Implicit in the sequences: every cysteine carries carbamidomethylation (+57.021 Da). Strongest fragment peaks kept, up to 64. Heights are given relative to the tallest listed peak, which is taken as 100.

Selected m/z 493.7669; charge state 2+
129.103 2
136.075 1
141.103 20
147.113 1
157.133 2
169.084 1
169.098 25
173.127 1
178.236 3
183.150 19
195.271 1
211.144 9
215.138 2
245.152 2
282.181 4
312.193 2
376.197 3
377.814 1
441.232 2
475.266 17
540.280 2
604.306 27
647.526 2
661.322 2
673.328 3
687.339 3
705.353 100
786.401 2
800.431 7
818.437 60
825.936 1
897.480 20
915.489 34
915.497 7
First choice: APLTEVNSR - 99%
PTMs: none
Molecular formula: C41H71N13O15
Backbone bonds with an ion: 6 of 8
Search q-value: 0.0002
Neutral mass: 985.519 Da
Residues the ladder does not order: N7-R9
Labelled peaks: 376.197 is y3, 475.266 is y4, 604.306 is y5, 705.353 is y6, 818.437 is y7, 915.489 is y8, 169.098 is b2, 282.181 is b3, 687.339 is y6-H2O, 800.431 is y7-H2O, 897.480 is y8-H2O, 141.103 is a2, 183.150 is int PL-CO, 211.144 is int PL, 215.138 is int LT, 312.193 is int PLT, 441.232 is int PLTE

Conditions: Species in the dataset: Spodoptera frugiperda and Trichoplusia ni. The sample: strain: High Five; material: cells; extract: tryptic peptides, high pH reversed-phase prefractionated; method: MaxQuant Andromeda peak list, HCD FTMS. The protease here was trypsin. Where isotope peaks gave a fragment's charge, it was converted to its singly charged m/z.